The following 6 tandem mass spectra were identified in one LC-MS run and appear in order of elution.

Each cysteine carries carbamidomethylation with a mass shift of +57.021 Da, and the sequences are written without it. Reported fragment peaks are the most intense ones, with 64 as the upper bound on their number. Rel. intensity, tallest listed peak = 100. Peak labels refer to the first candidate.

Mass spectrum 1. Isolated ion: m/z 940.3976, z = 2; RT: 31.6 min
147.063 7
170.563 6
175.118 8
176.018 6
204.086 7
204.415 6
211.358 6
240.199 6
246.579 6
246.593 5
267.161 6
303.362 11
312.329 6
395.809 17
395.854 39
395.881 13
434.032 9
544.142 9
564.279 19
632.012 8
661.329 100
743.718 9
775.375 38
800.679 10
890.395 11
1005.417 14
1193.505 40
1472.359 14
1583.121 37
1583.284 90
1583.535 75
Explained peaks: 175.118 -> y1, 564.279 -> y4, 661.329 -> y5, 775.375 -> y6, 890.395 -> y7, 1005.417 -> y8, 1193.505 -> y10
Ranked matches:
- IDESNQSTDDNPPYER, probability 0.90

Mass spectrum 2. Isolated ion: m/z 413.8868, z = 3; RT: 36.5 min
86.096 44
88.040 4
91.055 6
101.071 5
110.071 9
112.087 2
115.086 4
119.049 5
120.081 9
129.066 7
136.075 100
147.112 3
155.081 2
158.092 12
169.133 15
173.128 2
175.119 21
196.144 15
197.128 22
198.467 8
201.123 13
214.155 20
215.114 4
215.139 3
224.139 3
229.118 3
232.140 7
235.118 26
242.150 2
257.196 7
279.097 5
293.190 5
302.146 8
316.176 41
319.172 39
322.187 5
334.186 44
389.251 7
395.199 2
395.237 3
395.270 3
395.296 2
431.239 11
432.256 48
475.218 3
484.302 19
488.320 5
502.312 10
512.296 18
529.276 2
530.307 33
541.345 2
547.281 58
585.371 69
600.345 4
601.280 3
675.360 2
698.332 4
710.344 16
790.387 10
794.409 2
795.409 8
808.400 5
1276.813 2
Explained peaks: 175.119 -> y1, 232.140 -> y2, 319.172 -> y3, 432.256 -> y4, 547.281 -> y5, 710.344 -> y6, 235.118 -> b2, 334.186 -> b3, 431.239 -> b4, 530.307 -> b5, 808.400 -> b7, 158.092 -> y1-NH3, 215.114 -> y2-NH3, 302.146 -> y3-NH3, 529.276 -> y5-H2O, 316.176 -> b3-H2O, 512.296 -> b5-H2O, 675.360 -> b6-H2O, 790.387 -> b7-H2O, 502.312 -> a5, 169.133 -> int PV-CO, 173.128 -> int IS-CO, 197.128 -> int PV, 201.123 -> int IS, 229.118 -> int DI, 279.097 -> int YD, 475.218 -> int PVYD, 86.096 -> L/I immonium, 88.040 -> D immonium, 110.071 -> H immonium, 112.087 -> R-NH3 immonium, 136.075 -> Y immonium
Ranked matches:
- HPVPVYDISGR, probability 0.99

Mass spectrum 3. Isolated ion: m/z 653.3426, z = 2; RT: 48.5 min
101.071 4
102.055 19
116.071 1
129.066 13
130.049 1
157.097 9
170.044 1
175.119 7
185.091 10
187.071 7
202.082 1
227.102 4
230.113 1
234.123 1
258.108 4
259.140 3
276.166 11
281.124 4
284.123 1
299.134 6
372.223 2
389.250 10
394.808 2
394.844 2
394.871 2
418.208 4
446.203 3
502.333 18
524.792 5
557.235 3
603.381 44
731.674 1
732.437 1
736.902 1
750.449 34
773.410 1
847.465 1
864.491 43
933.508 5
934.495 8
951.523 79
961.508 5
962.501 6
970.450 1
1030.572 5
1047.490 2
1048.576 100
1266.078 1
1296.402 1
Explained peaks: 175.119 -> y1, 276.166 -> y2, 389.250 -> y3, 502.333 -> y4, 603.381 -> y5, 750.449 -> y6, 864.491 -> y7, 951.523 -> y8, 1048.576 -> y9, 524.792 -> y9^2, 129.066 -> b2, 258.108 -> b3, 259.140 -> y2-NH3, 372.223 -> y3-NH3, 732.437 -> y6-H2O, 847.465 -> y7-NH3, 933.508 -> y8-H2O, 934.495 -> y8-NH3, 1030.572 -> y9-H2O, 101.071 -> a2, 230.113 -> a3, 157.097 -> int PS-CO, 185.091 -> int PS, 187.071 -> int GE, 202.082 -> int SN, 227.102 -> int EP, 281.124 -> int PSN-H2O, 284.123 -> int GEP, 299.134 -> int PSN, 446.203 -> int PSNF, 102.055 -> E immonium
Ranked matches:
- AGEPSNFTLITR, probability 0.99

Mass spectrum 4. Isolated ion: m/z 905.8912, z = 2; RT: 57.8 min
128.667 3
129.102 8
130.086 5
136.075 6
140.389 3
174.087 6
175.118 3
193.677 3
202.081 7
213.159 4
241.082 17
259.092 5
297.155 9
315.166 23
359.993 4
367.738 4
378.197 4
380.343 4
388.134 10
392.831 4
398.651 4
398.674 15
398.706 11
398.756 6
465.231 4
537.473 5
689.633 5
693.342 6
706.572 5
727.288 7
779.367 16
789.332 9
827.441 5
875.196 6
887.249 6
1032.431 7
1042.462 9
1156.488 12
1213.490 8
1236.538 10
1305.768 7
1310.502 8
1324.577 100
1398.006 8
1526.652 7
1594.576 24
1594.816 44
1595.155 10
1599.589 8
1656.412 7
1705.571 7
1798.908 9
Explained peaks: 175.118 -> y1, 779.367 -> y7, 1156.488 -> y10, 1324.577 -> y12, 259.092 -> b2, 388.134 -> b3, 241.082 -> b2-H2O
Ranked matches:
- EEEVPADFDFSSPEGR, probability 0.90
Further peaks fit a co-eluting peptide: NSIFINNEWVESSSGK (2+), giving 202.081 -> b2, 315.166 -> b3, 378.197 -> y4, 465.231 -> y5, 693.342 -> y7

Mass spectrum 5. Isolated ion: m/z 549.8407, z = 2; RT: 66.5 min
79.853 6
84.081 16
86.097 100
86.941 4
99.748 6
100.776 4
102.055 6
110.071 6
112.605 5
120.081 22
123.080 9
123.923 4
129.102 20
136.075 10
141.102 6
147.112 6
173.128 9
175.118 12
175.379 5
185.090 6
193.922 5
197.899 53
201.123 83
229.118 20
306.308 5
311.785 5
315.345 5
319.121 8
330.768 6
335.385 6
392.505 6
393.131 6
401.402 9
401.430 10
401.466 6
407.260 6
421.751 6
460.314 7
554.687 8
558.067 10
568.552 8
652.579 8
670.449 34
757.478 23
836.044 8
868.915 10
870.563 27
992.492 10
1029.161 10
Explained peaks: 147.112 -> y1, 460.314 -> y4, 670.449 -> y6, 757.478 -> y7, 870.563 -> y8, 229.118 -> b2, 129.102 -> y1-H2O, 201.123 -> a2, 185.090 -> int SP, 84.081 -> K-NH3 immonium, 86.097 -> L/I immonium
Ranked matches:
- DIISPLLTVK, probability 0.99

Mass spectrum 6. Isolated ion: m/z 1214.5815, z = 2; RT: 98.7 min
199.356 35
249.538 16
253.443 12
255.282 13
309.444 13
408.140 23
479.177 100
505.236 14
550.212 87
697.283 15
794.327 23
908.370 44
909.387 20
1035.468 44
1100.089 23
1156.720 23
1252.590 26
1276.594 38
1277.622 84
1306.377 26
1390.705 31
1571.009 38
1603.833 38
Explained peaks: 505.236 -> y4, 794.327 -> y7, 1035.468 -> y9, 1603.833 -> y14, 408.140 -> b3, 479.177 -> b4, 550.212 -> b5, 697.283 -> b6, 908.370 -> b8-H2O
Ranked matches:
- (ac)-SDYAAFQTLLLQLQSSDNESR, probability 0.90

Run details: The sample is from Schistosoma mansoni. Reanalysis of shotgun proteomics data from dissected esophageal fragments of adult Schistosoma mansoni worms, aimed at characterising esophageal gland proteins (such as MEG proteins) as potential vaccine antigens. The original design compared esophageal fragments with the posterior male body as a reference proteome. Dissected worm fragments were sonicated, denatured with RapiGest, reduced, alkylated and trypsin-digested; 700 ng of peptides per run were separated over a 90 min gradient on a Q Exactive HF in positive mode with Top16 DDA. Enzymatic digestion was performed using trypsin. Acquisition was done on Q Exactive HF.